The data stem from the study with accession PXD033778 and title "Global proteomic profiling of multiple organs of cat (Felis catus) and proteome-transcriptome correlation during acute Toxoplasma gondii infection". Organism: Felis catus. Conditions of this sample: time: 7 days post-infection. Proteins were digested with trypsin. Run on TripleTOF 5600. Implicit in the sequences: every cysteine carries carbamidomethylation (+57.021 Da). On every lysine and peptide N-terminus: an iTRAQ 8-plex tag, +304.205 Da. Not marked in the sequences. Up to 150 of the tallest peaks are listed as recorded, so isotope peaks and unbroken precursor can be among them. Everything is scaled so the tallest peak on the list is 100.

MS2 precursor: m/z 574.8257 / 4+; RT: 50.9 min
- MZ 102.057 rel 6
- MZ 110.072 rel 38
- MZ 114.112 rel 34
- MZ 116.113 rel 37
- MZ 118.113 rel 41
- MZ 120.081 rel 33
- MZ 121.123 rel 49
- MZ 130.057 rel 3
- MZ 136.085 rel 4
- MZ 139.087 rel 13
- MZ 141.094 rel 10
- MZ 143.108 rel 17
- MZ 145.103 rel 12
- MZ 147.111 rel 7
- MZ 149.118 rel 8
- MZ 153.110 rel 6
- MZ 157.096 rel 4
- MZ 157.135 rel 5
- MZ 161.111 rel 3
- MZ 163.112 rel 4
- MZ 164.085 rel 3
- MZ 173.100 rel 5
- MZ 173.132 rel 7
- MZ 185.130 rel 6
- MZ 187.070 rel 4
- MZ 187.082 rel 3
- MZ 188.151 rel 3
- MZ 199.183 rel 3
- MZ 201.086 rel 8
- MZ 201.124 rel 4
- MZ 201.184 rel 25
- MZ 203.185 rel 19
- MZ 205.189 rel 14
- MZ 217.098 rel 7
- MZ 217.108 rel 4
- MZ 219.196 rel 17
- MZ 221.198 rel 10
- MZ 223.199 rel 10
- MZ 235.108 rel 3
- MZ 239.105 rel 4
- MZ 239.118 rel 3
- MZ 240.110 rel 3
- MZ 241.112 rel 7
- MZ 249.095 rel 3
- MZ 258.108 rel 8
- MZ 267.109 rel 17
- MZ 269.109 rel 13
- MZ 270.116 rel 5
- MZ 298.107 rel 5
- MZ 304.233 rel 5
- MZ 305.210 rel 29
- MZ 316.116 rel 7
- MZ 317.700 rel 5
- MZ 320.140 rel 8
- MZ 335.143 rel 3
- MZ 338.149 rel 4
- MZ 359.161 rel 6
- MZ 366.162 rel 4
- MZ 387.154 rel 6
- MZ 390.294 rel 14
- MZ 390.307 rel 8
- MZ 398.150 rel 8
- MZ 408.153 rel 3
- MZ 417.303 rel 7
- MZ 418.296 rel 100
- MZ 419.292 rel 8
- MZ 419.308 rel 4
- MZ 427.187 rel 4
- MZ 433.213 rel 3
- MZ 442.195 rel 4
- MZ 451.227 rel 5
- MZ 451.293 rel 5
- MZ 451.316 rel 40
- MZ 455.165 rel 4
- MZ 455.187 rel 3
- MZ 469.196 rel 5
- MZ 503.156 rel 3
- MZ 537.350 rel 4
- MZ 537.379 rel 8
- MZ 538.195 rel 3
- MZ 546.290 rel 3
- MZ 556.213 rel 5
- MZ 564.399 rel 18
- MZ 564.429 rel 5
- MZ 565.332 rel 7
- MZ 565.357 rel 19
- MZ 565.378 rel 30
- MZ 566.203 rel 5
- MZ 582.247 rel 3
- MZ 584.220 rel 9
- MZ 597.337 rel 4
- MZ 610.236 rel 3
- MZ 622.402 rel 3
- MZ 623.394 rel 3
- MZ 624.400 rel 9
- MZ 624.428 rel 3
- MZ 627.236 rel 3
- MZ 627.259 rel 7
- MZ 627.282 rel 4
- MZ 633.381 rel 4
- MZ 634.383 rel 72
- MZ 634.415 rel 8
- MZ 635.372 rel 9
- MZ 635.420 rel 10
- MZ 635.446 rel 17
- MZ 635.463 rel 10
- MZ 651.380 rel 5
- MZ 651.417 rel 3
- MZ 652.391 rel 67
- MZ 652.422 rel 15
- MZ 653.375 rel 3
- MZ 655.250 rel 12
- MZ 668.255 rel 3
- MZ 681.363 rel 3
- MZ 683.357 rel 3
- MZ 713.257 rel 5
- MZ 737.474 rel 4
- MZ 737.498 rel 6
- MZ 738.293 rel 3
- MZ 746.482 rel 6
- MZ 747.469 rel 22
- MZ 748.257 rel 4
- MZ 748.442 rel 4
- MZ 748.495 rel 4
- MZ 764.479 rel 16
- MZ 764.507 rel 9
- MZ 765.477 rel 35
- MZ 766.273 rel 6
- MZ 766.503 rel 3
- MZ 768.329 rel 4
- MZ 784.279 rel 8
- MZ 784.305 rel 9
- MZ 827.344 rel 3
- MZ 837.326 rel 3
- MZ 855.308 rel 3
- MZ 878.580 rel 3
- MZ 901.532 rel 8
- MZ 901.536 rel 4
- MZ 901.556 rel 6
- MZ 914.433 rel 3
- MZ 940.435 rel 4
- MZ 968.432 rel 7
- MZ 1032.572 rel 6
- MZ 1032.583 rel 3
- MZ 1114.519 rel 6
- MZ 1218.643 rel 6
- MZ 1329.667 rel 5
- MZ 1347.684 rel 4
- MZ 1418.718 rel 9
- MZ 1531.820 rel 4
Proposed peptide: IFSIIAEGEMHEAIK, probability 0.99
Modifications: only the fixed ones | Elemental formula: C90[13C]14H170N24[15N]2O29S | Error: -0.9 ppm | From protein: Importin N-terminal domain-containing protein (IPO5, A0ABI7YHW3) | Location: 1056-1070 | Protein's organism: Felis catus | Neutral mass: 2295.274 Da | Residues the ladder does not order: G8-E9
Fragment matches: 110.072 H immonium, 114.112 tag reporter, 116.113 tag reporter, 118.113 tag reporter, 187.070 internal EG, 201.086 internal AE, 201.124 internal SI, 217.098 internal FS-H2O, 235.108 internal FS, 249.095 internal HE-H2O, 258.108 internal AEG, 267.109 internal HE, 305.210 tag ion, 390.307 a1, 398.150 internal EMH, 418.296 b1, 451.227 internal HEAI, 451.316 y1, 455.165 internal GEMH, 564.399 y2, 565.357 b2, 624.400 a3, 634.383 b3-H2O, 635.446 y3, 652.391 b3, 747.469 b4-H2O, 764.479 y4, 765.477 b4, 901.536 y5, 1032.572 y6, 1218.643 y8, 1329.667 y9-H2O, 1347.684 y9, 1418.718 y10, 1531.820 y11